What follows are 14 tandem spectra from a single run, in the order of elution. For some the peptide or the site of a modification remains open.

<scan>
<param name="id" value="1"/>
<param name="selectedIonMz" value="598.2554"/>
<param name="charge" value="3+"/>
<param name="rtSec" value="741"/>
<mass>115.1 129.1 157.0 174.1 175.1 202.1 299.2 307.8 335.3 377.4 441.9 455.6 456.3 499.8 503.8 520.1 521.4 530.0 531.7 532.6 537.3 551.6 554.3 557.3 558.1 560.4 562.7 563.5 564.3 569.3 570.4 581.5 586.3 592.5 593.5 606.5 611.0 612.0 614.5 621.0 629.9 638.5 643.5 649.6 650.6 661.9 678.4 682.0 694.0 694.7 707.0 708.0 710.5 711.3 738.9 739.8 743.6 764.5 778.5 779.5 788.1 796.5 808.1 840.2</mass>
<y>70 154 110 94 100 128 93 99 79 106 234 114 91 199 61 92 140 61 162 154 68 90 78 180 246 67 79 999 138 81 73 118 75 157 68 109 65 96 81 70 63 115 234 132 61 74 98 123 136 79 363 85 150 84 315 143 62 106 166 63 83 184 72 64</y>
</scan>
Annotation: 175.1 y1+, 557.3 y4+, 614.5 y5+, 638.5 y11++, 682.0 y12++, 710.5 y13++, 738.9 y14++, 796.5 y15++, 560.4 y16+++, 115.1 b2+, 202.1 b3+, 299.2 b4-H2O+, 174.1 a3+, 531.7 y9++ or y15+++, 581.5 y10++ or b13-H2O++, 592.5 prec-H2O+++
Best match: GGSN[Deamidated]GGSNVGM[Oxidation]EDGERPR, 95%
Modifications: deamidation on N4 and oxidation on M11; Molecular formula: C67H109N25O31S; Calculated monoisotopic mass: 1791.7442 Da; Order not shown by the fragments: N8-D13, E15-P17

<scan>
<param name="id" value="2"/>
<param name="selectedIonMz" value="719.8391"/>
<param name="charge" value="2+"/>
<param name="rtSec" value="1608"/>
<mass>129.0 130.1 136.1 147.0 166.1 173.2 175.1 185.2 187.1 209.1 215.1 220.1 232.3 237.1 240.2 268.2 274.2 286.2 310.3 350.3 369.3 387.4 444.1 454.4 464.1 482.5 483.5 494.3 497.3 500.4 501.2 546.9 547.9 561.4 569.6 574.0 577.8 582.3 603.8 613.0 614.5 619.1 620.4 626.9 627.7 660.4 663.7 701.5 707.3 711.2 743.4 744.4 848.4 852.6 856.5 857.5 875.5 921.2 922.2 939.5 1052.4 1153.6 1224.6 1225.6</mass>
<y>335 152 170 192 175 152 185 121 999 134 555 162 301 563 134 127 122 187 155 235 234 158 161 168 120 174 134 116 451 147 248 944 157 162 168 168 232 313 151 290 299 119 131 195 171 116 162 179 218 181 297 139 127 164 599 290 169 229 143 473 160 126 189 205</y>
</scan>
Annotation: 147.0 y1+, 494.3 y4+, 939.5 y8+, 1052.4 y9+, 1153.6 y10+, 1224.6 y11+, 613.0 y11++, 215.1 b2+, 286.2 b3+, 500.4 b5+, 129.0 y1-H2O+, 268.2 b3-H2O+, 369.3 b4-H2O+, 187.1 a2+
Best match: TLATLSENN[Deamidated]M[Oxidation]EAK, 55%; else TLATLSEN[Deamidated]NM[Oxidation]EAK, 40%

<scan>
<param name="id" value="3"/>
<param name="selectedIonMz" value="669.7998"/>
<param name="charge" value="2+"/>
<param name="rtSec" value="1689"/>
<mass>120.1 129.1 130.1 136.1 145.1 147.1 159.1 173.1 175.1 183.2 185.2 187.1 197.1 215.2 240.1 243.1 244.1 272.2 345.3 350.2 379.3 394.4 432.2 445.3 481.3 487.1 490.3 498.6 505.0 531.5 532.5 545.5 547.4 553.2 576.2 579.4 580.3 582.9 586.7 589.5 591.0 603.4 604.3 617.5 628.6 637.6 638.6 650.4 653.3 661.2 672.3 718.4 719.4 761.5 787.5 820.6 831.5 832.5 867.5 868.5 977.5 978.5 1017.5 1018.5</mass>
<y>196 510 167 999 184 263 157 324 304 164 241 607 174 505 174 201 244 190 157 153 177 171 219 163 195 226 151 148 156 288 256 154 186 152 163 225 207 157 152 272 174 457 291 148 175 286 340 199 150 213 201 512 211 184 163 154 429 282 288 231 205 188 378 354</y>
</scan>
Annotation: 175.1 y1+, 432.2 y4+, 603.4 y6+, 718.4 y7+, 831.5 y8+, 1017.5 y10+, 591.0 y11++, 159.1 b2+, 379.3 b4+, 490.3 b5-H2O+, 136.1 imm Y, 832.5 y8+ 13C
Best match: TGYGELN[Deamidated]GNAGER, 85%; else TGYGELNGN[Deamidated]AGER, 15%
Modifications: deamidation on N7; Molecular formula: C54H83N17O23; Calculated monoisotopic mass: 1337.5848 Da; Order not shown by the fragments: T1-G2, G8-N9, A10-E12

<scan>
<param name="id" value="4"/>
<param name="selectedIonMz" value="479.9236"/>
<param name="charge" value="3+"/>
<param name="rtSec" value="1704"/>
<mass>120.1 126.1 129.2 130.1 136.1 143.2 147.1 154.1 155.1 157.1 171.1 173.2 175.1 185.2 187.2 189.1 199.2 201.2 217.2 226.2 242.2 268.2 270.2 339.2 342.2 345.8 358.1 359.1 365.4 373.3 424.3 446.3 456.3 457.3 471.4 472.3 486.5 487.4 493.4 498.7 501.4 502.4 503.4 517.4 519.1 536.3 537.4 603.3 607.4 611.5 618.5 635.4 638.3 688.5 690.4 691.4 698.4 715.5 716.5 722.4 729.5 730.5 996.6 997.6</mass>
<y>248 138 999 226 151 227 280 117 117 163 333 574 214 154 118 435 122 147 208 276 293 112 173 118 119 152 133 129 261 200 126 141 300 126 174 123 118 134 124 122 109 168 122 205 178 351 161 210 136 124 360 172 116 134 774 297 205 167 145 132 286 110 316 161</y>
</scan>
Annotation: 175.1 y1+, 446.3 y4+, 517.4 y5+, 618.5 y6+, 715.5 y7+, 373.3 b3+, 187.2 b3++, 536.3 b4+, 635.4 b5+, 722.4 b6+, 270.2 y2-H2O+, 129.2 a1+, 607.4 a5+, 136.1 imm Y, 537.4 b4+ 13C
Best match: RTDYVSPTASALR selected as M+1, 99%
Modifications: none; Molecular formula: C61H101N19O21; Calculated monoisotopic mass: 1435.7419 Da; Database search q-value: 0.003; Order not shown by the fragments: R1-D3, S10-L12

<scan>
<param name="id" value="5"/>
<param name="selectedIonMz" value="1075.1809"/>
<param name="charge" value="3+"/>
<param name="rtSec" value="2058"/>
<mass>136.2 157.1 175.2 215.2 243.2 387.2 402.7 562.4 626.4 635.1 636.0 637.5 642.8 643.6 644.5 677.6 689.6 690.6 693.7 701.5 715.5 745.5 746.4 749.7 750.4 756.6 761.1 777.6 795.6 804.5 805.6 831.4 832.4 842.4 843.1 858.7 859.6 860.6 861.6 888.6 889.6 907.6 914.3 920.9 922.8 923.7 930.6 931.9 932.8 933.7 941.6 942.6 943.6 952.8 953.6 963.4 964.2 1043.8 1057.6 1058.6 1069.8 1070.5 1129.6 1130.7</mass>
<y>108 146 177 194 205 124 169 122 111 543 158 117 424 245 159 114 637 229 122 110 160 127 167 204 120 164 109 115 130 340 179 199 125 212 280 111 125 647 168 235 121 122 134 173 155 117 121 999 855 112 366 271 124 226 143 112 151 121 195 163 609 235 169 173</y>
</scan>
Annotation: -
Best match: no confident match

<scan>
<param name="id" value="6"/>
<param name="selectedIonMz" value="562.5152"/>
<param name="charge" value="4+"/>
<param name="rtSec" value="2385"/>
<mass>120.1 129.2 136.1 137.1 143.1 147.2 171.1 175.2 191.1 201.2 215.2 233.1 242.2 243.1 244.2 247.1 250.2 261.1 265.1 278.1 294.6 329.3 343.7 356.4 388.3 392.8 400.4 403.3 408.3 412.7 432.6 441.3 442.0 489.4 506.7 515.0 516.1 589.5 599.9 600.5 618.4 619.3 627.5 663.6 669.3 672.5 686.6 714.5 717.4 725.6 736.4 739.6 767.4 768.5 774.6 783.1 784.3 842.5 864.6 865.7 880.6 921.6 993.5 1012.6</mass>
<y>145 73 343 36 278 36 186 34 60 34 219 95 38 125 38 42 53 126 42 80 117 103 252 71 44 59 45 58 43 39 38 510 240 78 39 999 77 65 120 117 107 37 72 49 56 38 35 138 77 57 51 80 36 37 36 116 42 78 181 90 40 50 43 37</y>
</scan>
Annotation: 147.2 y1+, 403.3 y3+, 736.4 y6+, 1012.6 y8+, 725.6 y12++, 783.1 y13++, 864.6 y14++, 921.6 y15++, 243.1 b2+, 618.4 b10++, 388.3 b3-H2O+, 215.2 a2+, 136.1 imm Y
Best match: LEYNYN[Deamidated]SHNVYIM[Oxidation]ADKQK, 55%; else LEYNYNSHN[Deamidated]VYIM[Oxidation]ADKQK, 30%; else LEYN[Deamidated]YNSHNVYIM[Oxidation]ADKQK, 10%

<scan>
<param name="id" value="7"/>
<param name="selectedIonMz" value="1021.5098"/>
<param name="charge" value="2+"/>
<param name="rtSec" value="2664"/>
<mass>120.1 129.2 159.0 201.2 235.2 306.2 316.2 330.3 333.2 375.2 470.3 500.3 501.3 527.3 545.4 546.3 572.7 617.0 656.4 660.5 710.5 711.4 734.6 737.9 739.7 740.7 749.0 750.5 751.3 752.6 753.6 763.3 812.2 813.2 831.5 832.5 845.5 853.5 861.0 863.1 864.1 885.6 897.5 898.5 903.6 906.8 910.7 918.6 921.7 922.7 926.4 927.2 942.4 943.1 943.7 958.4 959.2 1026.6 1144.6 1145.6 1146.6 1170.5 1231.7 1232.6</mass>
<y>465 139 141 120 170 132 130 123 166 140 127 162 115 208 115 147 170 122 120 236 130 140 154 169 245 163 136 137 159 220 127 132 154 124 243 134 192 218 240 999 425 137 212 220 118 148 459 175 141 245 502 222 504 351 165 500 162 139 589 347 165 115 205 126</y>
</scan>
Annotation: 546.3 y5+, 903.6 y8+, 1144.6 y10+, 527.3 b5+, 898.5 b8+, 1026.6 b9+, 656.4 y6-H2O+, 1145.6 y10+ 13C
Best match: GKVEIDQQQLTQQQLN[Deamidated]GN, 20%; else GKVEIDQQQLTQQQLNGN[Deamidated], 5%; else another sequence or form, 75%

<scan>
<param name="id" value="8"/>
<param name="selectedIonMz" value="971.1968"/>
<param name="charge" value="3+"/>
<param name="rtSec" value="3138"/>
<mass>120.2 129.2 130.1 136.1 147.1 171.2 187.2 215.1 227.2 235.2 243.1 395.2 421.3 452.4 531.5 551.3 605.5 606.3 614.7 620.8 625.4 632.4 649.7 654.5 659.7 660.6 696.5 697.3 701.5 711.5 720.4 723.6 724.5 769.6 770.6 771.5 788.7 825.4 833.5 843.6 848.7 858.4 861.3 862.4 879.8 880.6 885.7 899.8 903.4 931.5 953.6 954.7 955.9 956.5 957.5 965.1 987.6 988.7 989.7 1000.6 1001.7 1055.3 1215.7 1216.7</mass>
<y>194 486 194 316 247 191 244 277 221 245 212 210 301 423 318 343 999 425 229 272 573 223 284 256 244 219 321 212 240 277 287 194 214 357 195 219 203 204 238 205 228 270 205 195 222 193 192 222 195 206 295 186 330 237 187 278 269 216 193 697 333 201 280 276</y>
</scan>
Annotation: -
Best match: none found

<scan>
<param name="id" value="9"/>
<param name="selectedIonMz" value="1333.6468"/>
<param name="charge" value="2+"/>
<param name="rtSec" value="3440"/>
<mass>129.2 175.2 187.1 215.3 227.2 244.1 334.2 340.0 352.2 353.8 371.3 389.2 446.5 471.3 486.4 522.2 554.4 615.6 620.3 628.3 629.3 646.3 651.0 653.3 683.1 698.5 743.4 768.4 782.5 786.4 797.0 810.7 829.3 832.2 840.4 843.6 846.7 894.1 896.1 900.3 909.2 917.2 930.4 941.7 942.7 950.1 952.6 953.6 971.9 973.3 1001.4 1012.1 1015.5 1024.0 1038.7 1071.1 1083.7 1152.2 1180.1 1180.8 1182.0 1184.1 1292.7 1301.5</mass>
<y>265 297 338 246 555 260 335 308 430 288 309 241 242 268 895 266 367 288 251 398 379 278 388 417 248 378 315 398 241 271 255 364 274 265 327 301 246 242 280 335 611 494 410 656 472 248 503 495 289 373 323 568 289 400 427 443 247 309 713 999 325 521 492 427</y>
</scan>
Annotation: 389.2 y3+, 486.4 y4+, 615.6 y5+, 743.4 y6+, 941.7 y8+, 1038.7 y9+, 187.1 b2+, 129.2 y1-H2O+, 371.3 y3-H2O+, 942.7 y8+ 13C
Best match: DALPEYSTFDVNM[Oxidation]KPVVQEPNQK selected as M+1, 65%; else YC[Carbamidomethyl]PRSASQGALTSPSVSFSNHRTR, 5%; else DALPEYSTFDVN[Deamidated]M[Oxidation]KPVVQEPNQK, 5%; else another sequence or form, 25%

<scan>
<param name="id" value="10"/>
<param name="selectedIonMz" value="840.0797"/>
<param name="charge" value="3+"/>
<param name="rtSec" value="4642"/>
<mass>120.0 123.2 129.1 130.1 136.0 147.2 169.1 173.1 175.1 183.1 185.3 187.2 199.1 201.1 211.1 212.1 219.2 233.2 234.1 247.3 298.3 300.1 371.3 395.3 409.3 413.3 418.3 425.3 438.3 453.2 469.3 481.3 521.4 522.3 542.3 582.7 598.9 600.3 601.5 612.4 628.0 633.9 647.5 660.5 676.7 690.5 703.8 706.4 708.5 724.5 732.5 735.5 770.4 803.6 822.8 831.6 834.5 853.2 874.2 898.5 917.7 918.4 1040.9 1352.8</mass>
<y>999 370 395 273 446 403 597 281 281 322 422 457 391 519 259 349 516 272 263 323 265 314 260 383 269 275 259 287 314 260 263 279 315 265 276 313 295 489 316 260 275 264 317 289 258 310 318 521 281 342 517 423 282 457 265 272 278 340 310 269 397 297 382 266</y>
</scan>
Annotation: 147.2 y1+, 413.3 y3+, 300.1 y5++, 1352.8 y12+, 676.7 y12++, 1040.9 y19++, 735.5 b7+, 834.5 b8+, 129.1 y1-H2O+, 453.2 y4-NH3+, 770.4 y7-NH3+, 898.5 y8-NH3+, 120.0 imm F
Best match: M[Oxidation]DSSNLAVIFAPNLLQTSEGHEK selected as M+1, 40%; else another sequence or form, 60%

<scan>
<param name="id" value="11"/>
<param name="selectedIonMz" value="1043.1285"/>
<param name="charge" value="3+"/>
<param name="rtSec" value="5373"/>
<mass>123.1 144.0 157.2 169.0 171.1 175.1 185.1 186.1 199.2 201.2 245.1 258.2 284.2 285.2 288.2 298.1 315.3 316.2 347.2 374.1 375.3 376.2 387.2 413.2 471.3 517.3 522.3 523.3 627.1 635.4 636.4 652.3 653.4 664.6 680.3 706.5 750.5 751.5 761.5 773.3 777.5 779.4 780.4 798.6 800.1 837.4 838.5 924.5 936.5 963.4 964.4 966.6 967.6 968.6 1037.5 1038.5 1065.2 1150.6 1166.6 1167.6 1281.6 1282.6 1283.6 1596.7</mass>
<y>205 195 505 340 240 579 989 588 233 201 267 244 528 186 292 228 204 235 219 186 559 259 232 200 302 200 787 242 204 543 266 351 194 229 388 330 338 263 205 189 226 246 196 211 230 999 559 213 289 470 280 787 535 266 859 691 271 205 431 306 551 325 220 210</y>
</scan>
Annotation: 175.1 y1+, 288.2 y2+, 375.3 y3+, 522.3 y4+, 635.4 y5+, 750.5 y6+, 837.4 y7+, 966.6 y8+, 1037.5 y9+, 1166.6 y10+, 1281.6 y11+, 798.6 y14++, 185.1 b2+, 284.2 b3+, 199.2 b4++, 963.4 b8+, 157.2 a2+ or y1-H2O+, 523.3 y4+ 13C, 636.4 y5+ 13C, 838.5 y7+ 13C, 964.4 b8+ 13C, 967.6 y8+ 13C, 1038.5 y9+ 13C, 1167.6 y10+ 13C, 1282.6 y11+ 13C
Best match: ALVLDC[Trioxidation]HYPEDEVGQEDEAESDIFSIR, 85%; else another sequence or form, 15%
Modifications: trioxidation on C6; Molecular formula: C132H199N33O53S; Calculated monoisotopic mass: 3126.3612 Da; Order not shown by the fragments: A1-L2, D5-Y8, P9-V13, G14-E16

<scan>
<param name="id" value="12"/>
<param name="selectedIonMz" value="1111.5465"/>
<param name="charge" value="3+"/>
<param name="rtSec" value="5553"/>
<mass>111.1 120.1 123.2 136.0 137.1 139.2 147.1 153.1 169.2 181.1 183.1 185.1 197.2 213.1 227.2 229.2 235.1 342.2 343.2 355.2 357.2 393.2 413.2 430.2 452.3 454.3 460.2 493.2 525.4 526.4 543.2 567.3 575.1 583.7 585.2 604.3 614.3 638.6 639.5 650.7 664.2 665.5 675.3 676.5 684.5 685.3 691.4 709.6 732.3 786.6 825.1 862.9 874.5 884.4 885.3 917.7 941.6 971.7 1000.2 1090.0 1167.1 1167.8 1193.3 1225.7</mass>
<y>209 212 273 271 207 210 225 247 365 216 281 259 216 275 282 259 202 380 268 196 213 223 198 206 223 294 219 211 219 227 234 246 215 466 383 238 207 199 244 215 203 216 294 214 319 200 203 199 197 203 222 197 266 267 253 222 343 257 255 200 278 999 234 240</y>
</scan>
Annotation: 147.1 y1+, 941.6 y8+, 1167.1 y21++, 213.1 b2+, 342.2 b3+, 413.2 b4+, 585.2 b6+, 684.5 b7+, 884.4 b9+, 452.3 b5-H2O+, 567.3 b6-H2O+, 185.1 a2+, 120.1 imm F
Best match: DPEAGDVEADPGLADLPQQLLFVHQGETELK selected as M+1, 45%; else DPEAGDVEADPGLADLPQ[Deamidated]QLLFVHQGETELK, 15%; else DPEAGDVEADPGLADLPQQ[Deamidated]LLFVHQGETELK, 15%; else another sequence or form, 25%

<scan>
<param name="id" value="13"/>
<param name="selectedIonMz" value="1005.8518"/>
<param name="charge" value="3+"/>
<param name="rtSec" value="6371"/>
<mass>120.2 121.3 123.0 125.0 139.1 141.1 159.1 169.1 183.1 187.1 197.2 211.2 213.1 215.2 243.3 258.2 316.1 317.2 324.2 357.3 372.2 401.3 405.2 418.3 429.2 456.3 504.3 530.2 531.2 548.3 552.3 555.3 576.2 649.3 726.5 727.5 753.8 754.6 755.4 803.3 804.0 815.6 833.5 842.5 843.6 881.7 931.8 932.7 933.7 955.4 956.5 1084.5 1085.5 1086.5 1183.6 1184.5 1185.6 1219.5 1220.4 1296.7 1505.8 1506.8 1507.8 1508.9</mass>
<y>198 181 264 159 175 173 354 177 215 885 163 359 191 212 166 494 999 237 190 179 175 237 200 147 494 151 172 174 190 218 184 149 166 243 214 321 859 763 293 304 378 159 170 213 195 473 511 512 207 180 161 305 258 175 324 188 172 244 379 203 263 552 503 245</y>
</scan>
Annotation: 504.3 y4+, 1183.6 y10+, 1296.7 y11+, 1506.8 y13+, 753.8 y13++, 881.7 b8+, 803.3 b15++, 357.3 y3-H2O+, 211.2 b2-H2O+, 405.2 b4-H2O+, 1184.5 y10+ 13C, 1507.8 y13+ 13C
Best match: VEPPTVEETLADVQPLLPEEAPREEAR selected as M+1, 40%; else another sequence or form, 60%

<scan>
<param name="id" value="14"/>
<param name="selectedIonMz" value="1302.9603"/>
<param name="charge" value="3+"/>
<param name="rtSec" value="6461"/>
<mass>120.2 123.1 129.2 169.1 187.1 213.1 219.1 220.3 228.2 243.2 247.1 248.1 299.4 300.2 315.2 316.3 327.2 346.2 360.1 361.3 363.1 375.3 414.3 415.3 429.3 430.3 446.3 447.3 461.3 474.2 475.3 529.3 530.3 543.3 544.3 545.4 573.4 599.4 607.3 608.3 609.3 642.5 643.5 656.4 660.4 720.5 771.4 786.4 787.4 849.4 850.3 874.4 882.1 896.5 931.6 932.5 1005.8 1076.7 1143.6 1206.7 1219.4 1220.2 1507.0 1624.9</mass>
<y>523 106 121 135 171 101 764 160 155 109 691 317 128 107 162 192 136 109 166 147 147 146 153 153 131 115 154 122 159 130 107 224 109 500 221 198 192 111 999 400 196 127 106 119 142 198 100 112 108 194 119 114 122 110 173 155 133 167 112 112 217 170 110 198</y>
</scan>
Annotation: 363.1 y3+, 607.3 y5+, 720.5 y6+, 849.4 y7+, 1076.7 y9+, 247.1 b2+, 346.2 b3+, 573.4 b6+, 660.4 b7+, 129.2 y1-H2O+, 642.5 b7-H2O+, 219.1 a2+, 375.3 a4+, 120.2 imm F, 608.3 y5+ 13C, 850.3 y7+ 13C
Best match: VFVGGLSPDTSEEQIKEYFGAFGEIENIELPM[Oxidation]DTK selected as M+1, 85%; else another sequence or form, 15%
Modifications: oxidation on M32; Molecular formula: C175H265N39O60S; Calculated monoisotopic mass: 3904.8605 Da; Order not shown by the fragments: V1-F2, G4-L6, P8-E26, N27-I28, P31-M32, D33-K35

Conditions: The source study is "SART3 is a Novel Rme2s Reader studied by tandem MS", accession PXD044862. The sample was taken from Homo sapiens. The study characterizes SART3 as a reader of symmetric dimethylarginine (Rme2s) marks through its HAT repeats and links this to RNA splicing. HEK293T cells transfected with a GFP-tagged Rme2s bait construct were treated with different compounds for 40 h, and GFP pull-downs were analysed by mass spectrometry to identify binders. Experimental condition: strain: HEK293T; material: cells; extract: GFP-Trap immunoprecipitation. Digested with trypsin. Tandem mass spectra were obtained on Orbitrap Fusion by means of HCD fragmentation. MS2 resolution: low (0.5 m/z tolerance).